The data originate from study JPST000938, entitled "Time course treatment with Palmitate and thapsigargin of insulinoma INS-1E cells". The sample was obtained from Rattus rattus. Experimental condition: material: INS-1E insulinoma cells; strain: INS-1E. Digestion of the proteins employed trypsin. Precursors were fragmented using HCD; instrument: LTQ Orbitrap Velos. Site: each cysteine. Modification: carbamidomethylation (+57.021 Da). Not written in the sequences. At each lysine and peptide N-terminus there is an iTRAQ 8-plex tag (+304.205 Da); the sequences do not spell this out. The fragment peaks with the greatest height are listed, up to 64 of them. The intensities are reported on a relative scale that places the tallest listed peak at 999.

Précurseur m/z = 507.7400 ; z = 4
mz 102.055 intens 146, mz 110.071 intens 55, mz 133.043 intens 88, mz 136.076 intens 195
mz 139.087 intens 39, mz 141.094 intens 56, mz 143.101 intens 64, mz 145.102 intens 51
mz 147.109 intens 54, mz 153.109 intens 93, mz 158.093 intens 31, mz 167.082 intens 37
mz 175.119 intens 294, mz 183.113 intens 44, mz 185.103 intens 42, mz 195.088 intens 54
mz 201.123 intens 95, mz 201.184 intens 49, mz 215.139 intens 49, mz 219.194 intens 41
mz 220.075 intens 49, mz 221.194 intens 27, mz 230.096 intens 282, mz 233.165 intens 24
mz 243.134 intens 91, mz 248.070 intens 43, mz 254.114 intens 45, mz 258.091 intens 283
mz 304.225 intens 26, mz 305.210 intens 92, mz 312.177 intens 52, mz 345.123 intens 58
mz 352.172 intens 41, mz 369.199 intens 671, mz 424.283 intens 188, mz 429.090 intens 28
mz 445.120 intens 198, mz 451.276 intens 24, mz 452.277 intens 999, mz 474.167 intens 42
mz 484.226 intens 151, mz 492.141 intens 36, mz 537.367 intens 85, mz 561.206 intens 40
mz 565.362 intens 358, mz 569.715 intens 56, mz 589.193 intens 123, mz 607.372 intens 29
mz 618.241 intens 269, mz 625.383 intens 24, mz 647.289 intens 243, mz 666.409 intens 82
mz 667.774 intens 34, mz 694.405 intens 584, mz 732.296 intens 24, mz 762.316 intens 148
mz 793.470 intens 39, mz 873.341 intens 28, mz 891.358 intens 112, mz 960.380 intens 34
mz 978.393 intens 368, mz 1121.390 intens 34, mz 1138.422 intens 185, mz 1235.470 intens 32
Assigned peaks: 102.055 [Imm-E], 110.071 [Imm-H], 133.043 [Imm-C(cam)], 136.076 [Imm-Y], 158.093 [y1-NH3], 175.119 [y1], 185.103 [y3++], 195.088 [internal GH], 215.139 [internal IE-CO], 220.075 [internal CS-CO], 230.096 [internal PC-CO], 243.134 [internal IE], 248.070 [internal CS], 258.091 [internal PC], 305.210 [cleaved tag], 312.177 [y2], 345.123 [internal PCS], 352.172 [y3-NH3], 369.199 [y3], 424.283 [a1], 452.277 [b1], 474.167 [internal PCSE], 484.226 [y4], 492.141 [internal CSED], 537.367 [a2], 561.206 [y9-NH3++], 565.362 [b2], 569.715 [y9++], 589.193 [internal PCSED], 618.241 [y10++], 647.289 [y5], 666.409 [a3], 667.774 [y11++], 694.405 [b3], 732.296 [y12++], 762.316 [y6], 793.470 [b4], 873.341 [y7-H2O], 891.358 [y7], 960.380 [y8-H2O], 978.393 [y8], 1121.390 [y9-NH3], 1138.422 [y9], 1235.470 [y10]
Hits:
- FIEVPCSEDYDGHR [0.99]
Modifications: only the fixed ones | Chemical formula: C81[13C]7H130N23[15N]O29S | Calculated monoisotopic mass: 2026.9361 Da | Error: -2.6 ppm | Matched intensity: 87% | Precursor neutral mass: 2026.931 Da | Order not shown by the fragments: none